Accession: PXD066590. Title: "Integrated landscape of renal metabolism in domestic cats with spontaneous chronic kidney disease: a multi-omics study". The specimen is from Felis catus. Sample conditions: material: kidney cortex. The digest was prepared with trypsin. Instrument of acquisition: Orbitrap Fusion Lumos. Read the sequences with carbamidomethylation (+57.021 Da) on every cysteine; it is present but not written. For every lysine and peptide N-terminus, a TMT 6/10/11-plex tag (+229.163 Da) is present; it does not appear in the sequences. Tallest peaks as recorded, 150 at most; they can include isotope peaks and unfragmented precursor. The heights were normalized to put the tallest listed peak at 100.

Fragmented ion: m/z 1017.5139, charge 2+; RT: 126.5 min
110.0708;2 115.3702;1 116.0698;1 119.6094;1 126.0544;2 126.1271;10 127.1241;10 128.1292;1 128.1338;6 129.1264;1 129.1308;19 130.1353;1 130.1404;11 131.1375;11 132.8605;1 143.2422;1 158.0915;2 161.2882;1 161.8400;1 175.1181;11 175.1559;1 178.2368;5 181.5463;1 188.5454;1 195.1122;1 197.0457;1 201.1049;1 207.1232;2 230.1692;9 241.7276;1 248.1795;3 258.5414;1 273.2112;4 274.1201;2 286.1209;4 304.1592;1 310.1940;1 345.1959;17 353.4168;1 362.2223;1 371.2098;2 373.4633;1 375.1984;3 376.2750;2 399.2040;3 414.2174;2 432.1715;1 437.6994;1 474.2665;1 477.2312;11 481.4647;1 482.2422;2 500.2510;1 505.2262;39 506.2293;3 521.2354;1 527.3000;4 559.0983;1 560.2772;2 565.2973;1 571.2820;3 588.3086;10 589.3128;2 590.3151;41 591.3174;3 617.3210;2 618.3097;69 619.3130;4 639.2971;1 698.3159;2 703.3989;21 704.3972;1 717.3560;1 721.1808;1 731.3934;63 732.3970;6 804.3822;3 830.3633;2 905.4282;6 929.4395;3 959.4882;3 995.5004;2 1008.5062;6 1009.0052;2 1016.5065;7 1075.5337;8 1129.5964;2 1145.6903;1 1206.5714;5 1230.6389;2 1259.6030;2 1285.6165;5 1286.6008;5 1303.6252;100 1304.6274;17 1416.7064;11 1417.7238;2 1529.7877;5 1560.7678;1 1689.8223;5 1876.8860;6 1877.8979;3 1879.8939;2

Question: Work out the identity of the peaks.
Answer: 126.1271 = reporter, 127.1241 = reporter, 128.1292 = reporter, 128.1338 = reporter, 129.1264 = reporter, 129.1308 = reporter, 130.1353 = reporter, 130.1404 = reporter, 131.1375 = reporter, 158.0915 = y1-NH3, 175.1181 = y1, 230.1692 = tag ion, 274.1201 = int CL, 286.1209 = int PMG, 304.1592 = y2, 345.1959 = b1, 375.1984 = y3, 399.2040 = int IPMG, 432.1715 = int TSEN, 474.2665 = y4, 477.2312 = a2, 500.2510 = int PMGIT, 505.2262 = b2, 506.2293 = b2 13C, 571.2820 = y5-NH3, 588.3086 = y5, 589.3128 = y5 13C, 590.3151 = a3, 591.3174 = a3 13C, 618.3097 = b3, 619.3130 = b3 13C, 703.3989 = a4, 704.3972 = a4 13C, 717.3560 = y6, 731.3934 = b4, 732.3970 = b4 13C, 804.3822 = y7, 905.4282 = y8, 959.4882 = b6, 1008.5062 = precursor-H2O²⁺, 1009.0052 = precursor-H2O²⁺ 13C, 1075.5337 = y10, 1129.5964 = b8, 1206.5714 = y11, 1230.6389 = b9, 1285.6165 = y12-H2O, 1286.6008 = y12-NH3, 1303.6252 = y12, 1304.6274 = y12 13C, 1416.7064 = y13, 1529.7877 = y14, 1560.7678 = b12, 1689.8223 = y15

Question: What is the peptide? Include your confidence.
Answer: DCLIPMGITSENVAER, confident, 99%

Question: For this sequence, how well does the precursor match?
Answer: Since the calculated m/z is 1017.5135, the error works out to +0.4 ppm.

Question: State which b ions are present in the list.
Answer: b1, b2, b3, b4, b6, b8, b9 and b12.

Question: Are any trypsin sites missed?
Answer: No missed sites.